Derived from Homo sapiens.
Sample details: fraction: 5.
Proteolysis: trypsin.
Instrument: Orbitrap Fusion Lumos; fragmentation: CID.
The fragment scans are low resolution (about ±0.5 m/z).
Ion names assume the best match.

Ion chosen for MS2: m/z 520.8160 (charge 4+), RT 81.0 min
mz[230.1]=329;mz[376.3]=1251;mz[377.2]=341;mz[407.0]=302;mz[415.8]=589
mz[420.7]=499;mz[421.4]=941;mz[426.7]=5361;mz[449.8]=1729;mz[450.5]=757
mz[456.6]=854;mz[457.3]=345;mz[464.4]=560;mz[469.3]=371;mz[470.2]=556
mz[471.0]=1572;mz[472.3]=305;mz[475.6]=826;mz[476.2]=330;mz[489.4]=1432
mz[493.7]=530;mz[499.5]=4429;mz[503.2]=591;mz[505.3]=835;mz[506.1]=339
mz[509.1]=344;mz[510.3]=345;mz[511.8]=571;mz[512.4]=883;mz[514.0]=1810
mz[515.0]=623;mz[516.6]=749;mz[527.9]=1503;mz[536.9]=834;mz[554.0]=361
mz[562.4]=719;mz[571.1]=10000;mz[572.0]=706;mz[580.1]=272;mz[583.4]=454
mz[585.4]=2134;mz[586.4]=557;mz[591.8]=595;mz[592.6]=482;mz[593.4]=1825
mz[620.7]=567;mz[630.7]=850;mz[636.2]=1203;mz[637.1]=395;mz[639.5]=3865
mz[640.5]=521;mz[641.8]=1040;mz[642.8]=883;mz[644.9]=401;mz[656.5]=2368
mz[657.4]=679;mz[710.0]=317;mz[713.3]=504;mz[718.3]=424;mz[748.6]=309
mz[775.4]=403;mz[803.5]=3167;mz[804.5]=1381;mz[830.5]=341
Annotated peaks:
421.4,y5++
449.8,y6++
514.0,y7++
571.1,y8++
639.5,y9++
426.7,y9+++
748.6,y11++
499.5,y11+++
585.4,b3+
656.5,b4+
803.5,b5+
471.0,b6++
527.9,b7++
636.2,b13+++
586.4,b3+ isotope
657.4,b4+ isotope
804.5,b5+ isotope
Ranking: {"(tmt)-LLEAFHNQGPVIK(tmt)R": "99%"}
Calculated monoisotopic mass: 2079.2359 Da; Bonds covered: 8 of 13; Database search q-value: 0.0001; Order not fixed by the main ion series: L1-E3, P10-K13